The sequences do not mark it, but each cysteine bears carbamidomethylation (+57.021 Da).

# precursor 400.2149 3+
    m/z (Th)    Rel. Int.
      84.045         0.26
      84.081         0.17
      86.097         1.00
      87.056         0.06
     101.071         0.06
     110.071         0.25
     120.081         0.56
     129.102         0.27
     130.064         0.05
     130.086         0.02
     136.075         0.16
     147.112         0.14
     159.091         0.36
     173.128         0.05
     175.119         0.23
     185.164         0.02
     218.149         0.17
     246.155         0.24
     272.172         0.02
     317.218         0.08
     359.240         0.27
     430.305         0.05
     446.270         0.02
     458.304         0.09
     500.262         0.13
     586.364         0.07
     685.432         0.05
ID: NDFHVQVIAR
Estimated confidence: very strong, 99%
Elemental formula: C53H83N17O15
Calculated mass: 1197.6255 Da
Explained intensity: 65%
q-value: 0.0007
Protein: Transcriptional regulatory protein (PP_3454, Q88HA6)
Organism: Pseudomonas putida
Order not shown by the fragments: N1-H4
Matched peaks:
imm. L/I: 86.097
imm. F: 120.081
y3: 359.240
imm. Q-NH3: 84.045
imm. H: 110.071
y2: 246.155
y1: 175.119
y4: 458.304
y5: 586.364
a1: 87.056
imm. Q: 101.071
y6: 685.432

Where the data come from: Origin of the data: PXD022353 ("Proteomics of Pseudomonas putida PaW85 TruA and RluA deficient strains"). Taxon: Pseudomonas putida KT2440. Proteolysis was carried out with trypsin. MS/MS acquired on LTQ Orbitrap XL.